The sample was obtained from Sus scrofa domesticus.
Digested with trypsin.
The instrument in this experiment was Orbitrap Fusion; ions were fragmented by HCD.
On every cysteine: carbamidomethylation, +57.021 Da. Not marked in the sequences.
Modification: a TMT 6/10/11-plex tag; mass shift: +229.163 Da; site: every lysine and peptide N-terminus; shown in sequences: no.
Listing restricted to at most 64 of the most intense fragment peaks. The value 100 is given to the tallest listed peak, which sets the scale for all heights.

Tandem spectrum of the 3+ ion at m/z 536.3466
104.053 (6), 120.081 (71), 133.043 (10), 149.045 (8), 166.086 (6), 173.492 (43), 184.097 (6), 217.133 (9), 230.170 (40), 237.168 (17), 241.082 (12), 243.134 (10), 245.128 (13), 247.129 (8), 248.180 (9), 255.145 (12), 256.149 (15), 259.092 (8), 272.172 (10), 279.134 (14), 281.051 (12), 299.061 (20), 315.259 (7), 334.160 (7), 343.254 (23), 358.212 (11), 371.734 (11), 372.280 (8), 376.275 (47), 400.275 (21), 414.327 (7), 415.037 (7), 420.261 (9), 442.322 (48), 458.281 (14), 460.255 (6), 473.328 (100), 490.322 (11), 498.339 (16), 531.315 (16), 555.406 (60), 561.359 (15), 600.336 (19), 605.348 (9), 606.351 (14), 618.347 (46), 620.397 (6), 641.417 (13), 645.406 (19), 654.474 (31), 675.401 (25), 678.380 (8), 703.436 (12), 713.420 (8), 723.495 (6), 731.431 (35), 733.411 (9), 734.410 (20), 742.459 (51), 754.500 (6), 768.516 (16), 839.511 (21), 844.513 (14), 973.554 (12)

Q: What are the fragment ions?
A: 272.172 -> y2 +PR; 498.339 -> y4 +LL; 645.406 -> y5 +F; 742.459 -> y6 +P; 371.734 -> y6^2; 839.511 -> y7 +P; 420.261 -> y7^2; 343.254 -> b1 +L; 442.322 -> b2 +V; 555.406 -> b3 +L; 654.474 -> b4 +V; 768.516 -> b5 +N; 255.145 -> y2-NH3; 315.259 -> a1; 414.327 -> a2; 358.212 -> int PFL; 120.081 -> immonium F; 230.170 -> cleaved tag

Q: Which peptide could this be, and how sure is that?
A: LVLVNPPFLLPR
Assignment confidence: 99%

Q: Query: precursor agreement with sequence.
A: The computed m/z is 536.3464; the error is therefore +0.4 ppm.

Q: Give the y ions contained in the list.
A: y2, y4, y5, y6 and y7.

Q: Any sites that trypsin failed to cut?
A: Count: 0.

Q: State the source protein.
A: Cullin associated and neddylation dissociated 2 (putative) (CAND2, A0A8D1LCC4), residues 1040 to 1051; number of other genes with the same peptide: 14.